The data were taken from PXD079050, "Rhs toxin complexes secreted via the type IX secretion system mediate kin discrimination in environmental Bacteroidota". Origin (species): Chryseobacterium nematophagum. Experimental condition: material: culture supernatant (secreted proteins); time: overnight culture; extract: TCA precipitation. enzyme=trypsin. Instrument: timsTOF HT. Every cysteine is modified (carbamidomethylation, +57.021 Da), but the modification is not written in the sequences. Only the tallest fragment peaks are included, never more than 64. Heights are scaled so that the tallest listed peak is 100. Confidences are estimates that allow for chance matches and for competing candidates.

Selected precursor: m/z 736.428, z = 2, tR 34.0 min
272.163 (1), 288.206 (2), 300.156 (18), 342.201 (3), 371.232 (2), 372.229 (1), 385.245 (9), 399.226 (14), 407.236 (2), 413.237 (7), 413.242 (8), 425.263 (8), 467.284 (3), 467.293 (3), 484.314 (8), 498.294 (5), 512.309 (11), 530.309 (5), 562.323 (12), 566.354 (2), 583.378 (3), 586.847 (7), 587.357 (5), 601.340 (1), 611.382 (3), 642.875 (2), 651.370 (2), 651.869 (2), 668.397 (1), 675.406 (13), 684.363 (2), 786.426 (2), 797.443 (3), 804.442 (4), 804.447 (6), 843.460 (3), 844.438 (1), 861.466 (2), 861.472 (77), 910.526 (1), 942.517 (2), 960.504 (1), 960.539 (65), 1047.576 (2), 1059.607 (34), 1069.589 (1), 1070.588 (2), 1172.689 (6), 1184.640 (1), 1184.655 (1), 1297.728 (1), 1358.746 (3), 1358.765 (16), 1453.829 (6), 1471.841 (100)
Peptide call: IGEIVVGEIHHIR
Assignment confidence: 0.99
Modified residues: none
Molecular formula: C66H110N20O18
Explained intensity: 86%
Bond coverage: 12 of 12
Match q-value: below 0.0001
Source protein: Transcription termination/antitermination protein NusA (nusA, A0A3M7LHM1)
Organism: Chryseobacterium nematophagum
Fragment ions: y2 +IR at 288.206; y3 +H at 425.263; y4 +H at 562.323; y5 +I at 675.406; y6 +E at 804.447; y7 +G at 861.472; y8 +V at 960.539; y9 +V at 1059.607; y9++ at 530.309; y10 +I at 1172.689; y10++ at 586.847; y11++ +E at 651.370; y12 +G at 1358.746; b3 +IGE at 300.156; b4 +I at 413.237; b5 +V at 512.309; b6 +V at 611.382; b7 +G at 668.397; b8 +E at 797.443; b9 +I at 910.526; b10 +H at 1047.576; b11 +H at 1184.640; b12 +I at 1297.728; y7-H2O at 843.460; y7-NH3 at 844.438; y8-H2O at 942.517; a3 at 272.163; a4 at 385.245; a5 at 484.314; a6 at 583.378; p at 1471.841; internal-EIV at 342.201; internal-GEIV at 399.226; y11++ isotope at 651.869